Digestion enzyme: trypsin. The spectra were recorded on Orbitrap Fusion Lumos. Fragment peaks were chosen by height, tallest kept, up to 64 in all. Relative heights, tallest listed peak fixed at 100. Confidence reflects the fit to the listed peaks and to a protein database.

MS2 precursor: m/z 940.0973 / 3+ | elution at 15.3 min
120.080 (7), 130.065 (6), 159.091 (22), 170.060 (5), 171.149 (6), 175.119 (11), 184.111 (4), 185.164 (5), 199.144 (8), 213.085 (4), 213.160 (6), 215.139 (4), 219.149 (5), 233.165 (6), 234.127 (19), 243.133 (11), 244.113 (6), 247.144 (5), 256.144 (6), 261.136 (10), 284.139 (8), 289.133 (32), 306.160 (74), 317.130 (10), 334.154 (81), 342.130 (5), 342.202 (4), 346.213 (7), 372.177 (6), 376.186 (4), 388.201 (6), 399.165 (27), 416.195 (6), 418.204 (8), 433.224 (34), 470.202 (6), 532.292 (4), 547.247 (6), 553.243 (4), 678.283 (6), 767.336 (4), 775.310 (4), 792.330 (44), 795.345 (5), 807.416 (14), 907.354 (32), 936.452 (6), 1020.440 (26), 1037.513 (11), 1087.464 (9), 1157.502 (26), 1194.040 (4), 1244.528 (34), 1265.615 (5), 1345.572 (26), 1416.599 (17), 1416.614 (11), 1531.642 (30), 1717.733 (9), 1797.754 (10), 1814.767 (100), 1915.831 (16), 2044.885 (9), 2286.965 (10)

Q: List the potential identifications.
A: WFVVLEETPWDATSHIDNMENER
Confidence: 99%

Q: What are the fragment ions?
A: 175.119 = y1 | 418.204 = y3 | 547.247 = y4 | 678.283 = y5 | 792.330 = y6 | 907.354 = y7 | 1020.440 = y8 | 1157.502 = y9 | 1244.528 = y10 | 1345.572 = y11 | 1416.614 = y12 | 1531.642 = y13 | 1717.733 = y14 | 1814.767 = y15 | 1915.831 = y16 | 2044.885 = y17 | 1087.464 = y18++ | 2286.965 = y19 | 334.154 = b2 | 433.224 = b3 | 532.292 = b4 | 775.310 = y6-NH3 | 1797.754 = y15-NH3 | 306.160 = a2 | 171.149 = internal VV-CO | 185.164 = internal VL-CO | 199.144 = internal VV | 213.160 = internal VL | 215.139 = internal LE-CO | 219.149 = internal FV-CO | 243.133 = internal LE | 247.144 = internal FV | 256.144 = internal PW-CO | 284.139 = internal PW | 342.202 = internal VLE | 346.213 = internal FVV | 372.177 = internal LEE | 399.165 = internal PWD | 470.202 = internal PWDA | 120.080 = imm(F) | 159.091 = imm(W)

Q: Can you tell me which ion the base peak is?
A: The annotation at m/z 1814.767 is y15, which stands for the last 15 residues (PWDATSHIDNMENER), charge 1+.